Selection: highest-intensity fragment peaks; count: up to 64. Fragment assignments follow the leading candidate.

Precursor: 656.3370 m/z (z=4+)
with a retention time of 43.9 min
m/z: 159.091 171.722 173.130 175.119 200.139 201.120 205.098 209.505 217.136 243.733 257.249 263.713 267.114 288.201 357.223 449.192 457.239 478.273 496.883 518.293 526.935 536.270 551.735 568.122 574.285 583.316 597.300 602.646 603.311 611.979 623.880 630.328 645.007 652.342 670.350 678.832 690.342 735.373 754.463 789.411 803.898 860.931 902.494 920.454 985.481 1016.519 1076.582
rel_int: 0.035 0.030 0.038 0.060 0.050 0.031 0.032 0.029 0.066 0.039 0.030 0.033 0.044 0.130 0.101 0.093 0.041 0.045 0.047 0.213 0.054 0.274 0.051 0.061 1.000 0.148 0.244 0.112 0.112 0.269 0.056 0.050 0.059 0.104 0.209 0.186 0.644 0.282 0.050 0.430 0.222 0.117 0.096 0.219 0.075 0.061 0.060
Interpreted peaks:
175.12  y1 +R
288.20  y2 +I
518.29  y4 +TE
690.34  y6 +GD
789.41  y7 +V
902.49  y8 +L
1016.52  y9 +N
920.45  y16 2+
357.22  b3 +RSL
583.32  b5 +PE
670.35  b6 +S
985.48  b9 +LSD
597.30  b11 2+ +AH
678.83  b12 2+ +Y
735.37  b13 2+ +L
803.90  b14 2+ +H
536.27  b14 3+
860.93  b15 2+ +N
574.29  b15 3+
611.98  b16 3+ +L
645.01  b17 3+ +V
652.34  b6-H2O
478.27  int. LHNL
Match: RSLPESLSDAHYLHNLVGDTEIR
Reliability: firm
PTMs: none | Intensity explained: 81% | Precursor neutral mass: 2621.319 Da | Residues whose order the peaks leave open: R1-L3, P4-E5, S8-D9, A10-H11, G18-D19, T20-E21

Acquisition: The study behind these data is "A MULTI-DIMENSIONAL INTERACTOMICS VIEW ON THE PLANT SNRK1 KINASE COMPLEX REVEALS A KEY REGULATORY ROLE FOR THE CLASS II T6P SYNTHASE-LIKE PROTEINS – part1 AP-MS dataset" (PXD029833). Sample organism: Arabidopsis thaliana. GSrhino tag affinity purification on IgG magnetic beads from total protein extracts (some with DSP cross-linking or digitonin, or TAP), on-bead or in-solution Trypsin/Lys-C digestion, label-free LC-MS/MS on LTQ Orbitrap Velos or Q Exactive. The digesting enzyme was trypsin.